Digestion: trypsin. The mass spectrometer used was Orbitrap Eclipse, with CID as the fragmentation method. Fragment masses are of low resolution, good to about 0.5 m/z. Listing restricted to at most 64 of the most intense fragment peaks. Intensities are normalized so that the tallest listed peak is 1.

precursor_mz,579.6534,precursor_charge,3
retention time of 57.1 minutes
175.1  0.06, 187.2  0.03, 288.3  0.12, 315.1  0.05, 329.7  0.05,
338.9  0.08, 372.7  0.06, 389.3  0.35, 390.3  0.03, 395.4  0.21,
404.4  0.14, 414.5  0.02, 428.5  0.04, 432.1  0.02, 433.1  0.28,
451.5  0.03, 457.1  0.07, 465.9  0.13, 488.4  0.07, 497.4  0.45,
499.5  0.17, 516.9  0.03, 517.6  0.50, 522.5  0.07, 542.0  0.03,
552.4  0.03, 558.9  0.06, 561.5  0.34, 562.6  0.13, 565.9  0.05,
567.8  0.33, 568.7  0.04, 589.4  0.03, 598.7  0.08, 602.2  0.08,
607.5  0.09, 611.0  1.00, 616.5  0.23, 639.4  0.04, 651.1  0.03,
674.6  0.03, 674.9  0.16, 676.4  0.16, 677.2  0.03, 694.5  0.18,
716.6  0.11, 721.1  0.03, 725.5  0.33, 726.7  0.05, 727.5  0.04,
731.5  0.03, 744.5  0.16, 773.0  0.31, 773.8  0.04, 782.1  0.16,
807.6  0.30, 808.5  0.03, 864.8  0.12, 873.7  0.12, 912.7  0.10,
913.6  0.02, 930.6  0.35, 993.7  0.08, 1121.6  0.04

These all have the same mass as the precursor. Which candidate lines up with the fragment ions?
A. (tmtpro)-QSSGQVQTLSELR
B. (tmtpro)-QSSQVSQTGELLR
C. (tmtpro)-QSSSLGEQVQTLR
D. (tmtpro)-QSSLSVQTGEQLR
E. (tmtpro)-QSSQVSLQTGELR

The answer is C. How many b and y ions does each candidate match? 5 for A, 5 for B, 19 for C, 9 for D and 5 for E.

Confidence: 0.99
Fragment ions: 611.0: b9^2+, 497.4: b7^2+, 389.3: y3, 930.6: y8, 561.5: b8^2+, 725.5: b11^2+, 773.0: b12-18^2+, 807.6: b5, 433.1: b6^2+, 616.5: y5, 694.5: b4, 499.5: y4-18, 676.4: b4-18, 674.9: b10^2+, 782.1: b12^2+, 744.5: y6, 404.4: b5^2+, 465.9: y8^2+, 873.7: y7, 288.3: y2, 716.6: b11-18^2+, 607.5: b3, 993.7: b7, 488.4: b7-18^2+, 522.5: y9^2+, 175.1: y1, 372.7: y6^2+, 565.9: y10^2+, 1121.6: b8, 589.4: b3-18, 390.3: y3 isotope, 677.2: b4-18 isotope, 552.4: b8-18^2+, 808.5: b5 isotope